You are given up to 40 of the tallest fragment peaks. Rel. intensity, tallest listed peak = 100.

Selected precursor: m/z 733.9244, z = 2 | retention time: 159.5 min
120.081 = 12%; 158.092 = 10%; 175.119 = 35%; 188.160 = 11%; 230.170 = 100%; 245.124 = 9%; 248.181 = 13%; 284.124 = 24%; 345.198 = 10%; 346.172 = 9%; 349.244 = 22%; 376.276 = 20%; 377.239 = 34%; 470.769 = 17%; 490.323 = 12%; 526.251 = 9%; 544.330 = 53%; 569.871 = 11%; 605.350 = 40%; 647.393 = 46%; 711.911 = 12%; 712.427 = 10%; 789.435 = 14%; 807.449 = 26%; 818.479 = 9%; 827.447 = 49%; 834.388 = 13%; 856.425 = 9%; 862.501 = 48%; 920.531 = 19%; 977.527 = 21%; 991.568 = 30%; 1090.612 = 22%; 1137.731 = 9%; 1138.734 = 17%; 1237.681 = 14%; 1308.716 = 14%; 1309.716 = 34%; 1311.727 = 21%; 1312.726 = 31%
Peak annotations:
120.081  imm F
158.092  y_1-NH3
175.119  y_1
230.170  tag ion
245.124  y_2-NH3
346.172  y_3-NH3
349.244  a_1
377.239  b_1
490.323  b_2
605.350  b_3
789.435  b_5-H2O
807.449  b_5
862.501  y_8
920.531  b_6
977.527  y_9
991.568  b_7
1090.612  y_10
Candidate sequences:
1. (tmt)-FIDTTLAITSR (prob. 99%)
Mods: a TMT 6/10/11-plex tag on the N-terminus; Elemental formula: C63[13C]4H112N15[15N]O20; Intensity explained: 50%; Protein: Mitochondrial import inner membrane translocase subunit Tim8 B (TIMM8B, Q9Y5J9); Position in protein: 63-73; Protein's organism: Homo sapiens; Precursor neutral mass: 1465.834 Da; Residues whose order the peaks leave open: I8-S10

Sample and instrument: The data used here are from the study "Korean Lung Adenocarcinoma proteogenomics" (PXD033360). The biological material was derived from Homo sapiens. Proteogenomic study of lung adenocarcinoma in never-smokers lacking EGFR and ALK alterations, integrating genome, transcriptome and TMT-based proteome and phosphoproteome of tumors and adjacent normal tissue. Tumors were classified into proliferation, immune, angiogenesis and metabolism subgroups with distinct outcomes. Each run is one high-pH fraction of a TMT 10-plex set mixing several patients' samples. The proteins had been digested by trypsin. Instrument = Q Exactive; fragmentation = HCD.